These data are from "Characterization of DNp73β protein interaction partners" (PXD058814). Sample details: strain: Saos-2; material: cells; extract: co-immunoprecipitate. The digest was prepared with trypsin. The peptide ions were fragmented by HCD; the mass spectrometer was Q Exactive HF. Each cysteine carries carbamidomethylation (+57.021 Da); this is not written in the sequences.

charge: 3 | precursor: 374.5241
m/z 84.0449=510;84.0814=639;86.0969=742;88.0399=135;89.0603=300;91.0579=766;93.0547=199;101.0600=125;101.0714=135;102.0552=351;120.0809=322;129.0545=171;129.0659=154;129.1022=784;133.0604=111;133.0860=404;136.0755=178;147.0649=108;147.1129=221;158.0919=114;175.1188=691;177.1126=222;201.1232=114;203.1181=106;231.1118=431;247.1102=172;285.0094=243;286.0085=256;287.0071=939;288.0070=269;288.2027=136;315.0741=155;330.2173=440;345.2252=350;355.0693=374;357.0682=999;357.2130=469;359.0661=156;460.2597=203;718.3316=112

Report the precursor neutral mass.
Result 1120.550 Da; calc: (m/z − 1.00728) × 3.

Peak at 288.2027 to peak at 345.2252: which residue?
With a residue mass of 57.0215, glycine (G) matches the gap of 57.0225.

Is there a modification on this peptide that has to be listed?
No, none to report.

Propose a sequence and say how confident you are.
QFKEEDGLR
Posterior probability: 99%

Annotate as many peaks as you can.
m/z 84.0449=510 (imm. E-H2O);84.0814=639 (imm. K-NH3);86.0969=742 (imm. L/I);88.0399=135 (imm. D);89.0603=300 (unassigned);91.0579=766 (unassigned);93.0547=199 (unassigned);101.0600=125 (unassigned);101.0714=135 (a1);102.0552=351 (imm. E);120.0809=322 (imm. F);129.0545=171 (unassigned);129.0659=154 (unassigned);129.1022=784 (unassigned);133.0604=111 (unassigned);133.0860=404 (unassigned);136.0755=178 (unassigned);147.0649=108 (unassigned);147.1129=221 (unassigned);158.0919=114 (y1-NH3);175.1188=691 (y1);177.1126=222 (unassigned);201.1232=114 (unassigned);203.1181=106 (unassigned);231.1118=431 (unassigned);247.1102=172 (unassigned);285.0094=243 (unassigned);286.0085=256 (unassigned);287.0071=939 (unassigned);288.0070=269 (unassigned);288.2027=136 (y2);315.0741=155 (unassigned);330.2173=440 (unassigned);345.2252=350 (y3);355.0693=374 (unassigned);357.0682=999 (unassigned);357.2130=469 (unassigned);359.0661=156 (unassigned);460.2597=203 (y4);718.3316=112 (y6)

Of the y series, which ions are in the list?
y1, y2, y3, y4 and y6.

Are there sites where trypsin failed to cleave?
1, located after K3.

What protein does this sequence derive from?
Vesicle-associated membrane protein-associated protein B/C (VAPB, O95292), residues 189 to 197.

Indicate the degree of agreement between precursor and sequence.
Theoretical m/z 374.5244; mass error -0.7 ppm.